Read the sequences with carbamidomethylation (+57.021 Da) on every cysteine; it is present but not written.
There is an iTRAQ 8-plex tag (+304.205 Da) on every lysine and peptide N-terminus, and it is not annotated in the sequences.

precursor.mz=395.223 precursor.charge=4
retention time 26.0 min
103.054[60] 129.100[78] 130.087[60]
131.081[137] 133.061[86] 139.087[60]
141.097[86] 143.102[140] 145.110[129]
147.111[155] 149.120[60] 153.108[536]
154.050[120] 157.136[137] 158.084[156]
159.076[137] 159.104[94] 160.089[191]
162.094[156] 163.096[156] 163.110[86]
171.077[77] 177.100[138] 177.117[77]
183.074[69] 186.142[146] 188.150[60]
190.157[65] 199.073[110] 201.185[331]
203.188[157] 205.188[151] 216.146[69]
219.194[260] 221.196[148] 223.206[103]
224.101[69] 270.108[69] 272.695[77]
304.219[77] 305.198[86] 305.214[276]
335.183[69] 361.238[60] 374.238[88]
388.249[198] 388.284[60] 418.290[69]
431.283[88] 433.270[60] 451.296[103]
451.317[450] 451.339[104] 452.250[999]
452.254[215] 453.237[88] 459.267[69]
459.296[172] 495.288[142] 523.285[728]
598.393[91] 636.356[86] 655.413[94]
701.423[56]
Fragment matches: 451.317 y1, 598.393 y2, 655.413 y3, 452.250 b1, 523.285 b2, 495.288 a2, 305.214 cleaved tag
Top hit: M(ox)AIESAGFK (confidence 98%)
Modified residues: oxidation on M1 | Elemental formula: C56[13C]14H116N16[15N]2O20S | Theoretical neutral mass: 1576.8744 Da | Share of listed intensity explained: 29% | Bond coverage: 5 of 8 | From protein: Calpain-1 catalytic subunit (IARS1, A0ABI7ZY33) | Measured neutral mass: 1576.863 Da

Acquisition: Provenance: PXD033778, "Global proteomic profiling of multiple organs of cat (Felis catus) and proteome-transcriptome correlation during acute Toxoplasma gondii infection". The sample was sourced from Felis catus. Recorded for this sample: time: 7 days post-infection. The protein sample was treated with trypsin for digestion. Instrument | TripleTOF 5600.